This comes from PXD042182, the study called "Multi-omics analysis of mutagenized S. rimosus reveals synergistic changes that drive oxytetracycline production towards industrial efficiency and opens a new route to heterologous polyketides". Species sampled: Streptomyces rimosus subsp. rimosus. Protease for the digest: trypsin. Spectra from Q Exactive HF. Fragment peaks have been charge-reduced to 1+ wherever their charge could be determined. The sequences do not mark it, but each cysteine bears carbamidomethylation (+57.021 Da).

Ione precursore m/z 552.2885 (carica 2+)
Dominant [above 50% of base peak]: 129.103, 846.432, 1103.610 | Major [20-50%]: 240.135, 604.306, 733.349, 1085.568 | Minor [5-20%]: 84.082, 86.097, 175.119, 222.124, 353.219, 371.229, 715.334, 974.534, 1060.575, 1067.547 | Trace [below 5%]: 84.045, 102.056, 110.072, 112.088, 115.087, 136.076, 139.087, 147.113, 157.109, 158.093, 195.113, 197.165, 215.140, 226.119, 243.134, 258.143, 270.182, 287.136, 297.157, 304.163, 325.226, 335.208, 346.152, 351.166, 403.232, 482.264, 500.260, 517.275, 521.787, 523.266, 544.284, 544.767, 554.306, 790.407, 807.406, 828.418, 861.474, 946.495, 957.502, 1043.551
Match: EKIESNVER
P(correct): 0.99
Elemental formula: C45H78N14O18
Backbone bonds with an ion: 8 of 8
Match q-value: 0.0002
Species: Streptomyces rimosus
Observed mass: 1102.562 Da
Residues whose order the peaks leave open: none
Peak annotations:
84.045	imm(E-H2O)
84.082	imm(K-NH3)
86.097	imm(L/I)
102.056	a1
112.088	imm(R-NH3)
157.109	y1-H2O
158.093	y1-NH3
175.119	y1
215.140	IE-CO internal
240.135	b2-H2O
243.134	IE internal
258.143	b2
287.136	y2-NH3
304.163	y2
353.219	b3-H2O
371.229	b3
403.232	y3
482.264	b4-H2O
517.275	y4
604.306	y5
715.334	y6-H2O
733.349	y6
828.418	y7-H2O
846.432	y7
957.502	y8-NH3
974.534	y8